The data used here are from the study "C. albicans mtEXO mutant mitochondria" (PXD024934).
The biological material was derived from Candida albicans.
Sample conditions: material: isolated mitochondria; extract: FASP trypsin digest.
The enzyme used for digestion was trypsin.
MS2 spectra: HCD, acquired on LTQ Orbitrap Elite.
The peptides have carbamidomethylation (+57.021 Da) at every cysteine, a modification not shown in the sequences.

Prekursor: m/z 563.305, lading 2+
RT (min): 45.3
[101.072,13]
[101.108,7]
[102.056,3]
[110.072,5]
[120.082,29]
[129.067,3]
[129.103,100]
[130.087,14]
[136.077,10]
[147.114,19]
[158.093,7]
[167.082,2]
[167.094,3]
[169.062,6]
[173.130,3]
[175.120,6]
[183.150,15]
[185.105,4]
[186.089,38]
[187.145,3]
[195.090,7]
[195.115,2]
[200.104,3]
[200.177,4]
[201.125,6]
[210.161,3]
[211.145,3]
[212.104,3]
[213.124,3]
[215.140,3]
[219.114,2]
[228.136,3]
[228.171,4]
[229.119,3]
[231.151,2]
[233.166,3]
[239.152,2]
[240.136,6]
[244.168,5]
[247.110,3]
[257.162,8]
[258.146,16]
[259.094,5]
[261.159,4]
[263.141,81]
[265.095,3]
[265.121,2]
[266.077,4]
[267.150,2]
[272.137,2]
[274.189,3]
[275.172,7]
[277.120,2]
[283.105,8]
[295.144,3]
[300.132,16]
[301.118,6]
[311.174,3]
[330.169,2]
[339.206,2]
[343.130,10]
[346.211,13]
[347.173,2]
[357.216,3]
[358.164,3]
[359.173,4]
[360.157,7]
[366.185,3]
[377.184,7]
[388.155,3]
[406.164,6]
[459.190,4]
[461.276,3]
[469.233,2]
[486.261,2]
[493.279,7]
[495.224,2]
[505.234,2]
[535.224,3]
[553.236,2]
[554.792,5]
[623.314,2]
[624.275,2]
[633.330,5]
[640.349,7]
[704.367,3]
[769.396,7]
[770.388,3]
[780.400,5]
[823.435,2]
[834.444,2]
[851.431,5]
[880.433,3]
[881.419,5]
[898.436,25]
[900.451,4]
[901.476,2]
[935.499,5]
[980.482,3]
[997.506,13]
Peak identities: 101.072 is Imm-Q | 101.108 is a1 | 102.056 is Imm-E | 120.082 is Imm-F | 129.103 is y1-H2O | 130.087 is y1-NH3 | 147.114 is y1 | 200.177 is a2 | 210.161 is b2-H2O | 211.145 is b2-NH3 | 228.171 is b2 | 257.162 is y2-H2O | 258.146 is y2-NH3 | 275.172 is y2 | 339.206 is b3-H2O | 346.211 is y3 | 347.173 is FAQ internal | 357.216 is b3 | 358.164 is VEE internal | 366.185 is FFA internal | 388.155 is EEF-H2O internal | 406.164 is EEF internal | 469.233 is b4-NH3 | 486.261 is b4 | 493.279 is y4 | 495.224 is EFFA internal | 505.234 is VEEF internal | 553.236 is EEFF internal | 554.792 is precursor-NH3(2+) | 623.314 is y5-NH3 | 633.330 is b5 | 640.349 is y5 | 769.396 is y6 | 780.400 is b6 | 823.435 is a7 | 851.431 is b7 | 880.433 is y7-H2O | 881.419 is y7-NH3 | 898.436 is y7 | 980.482 is y8-NH3 | 997.506 is y8
Ranked matches:
1) KVEEFFAQK	99%
Formula: C53H80N12O15 | Intensity explained: 50% | Bonds covered: 8 of 8 | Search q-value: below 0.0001 | Protein: Aminopeptidase 2 (APE2, Q59KZ1) | Location: 875-883 | Protein's organism: Candida albicans | Observed mass: 1124.595 Da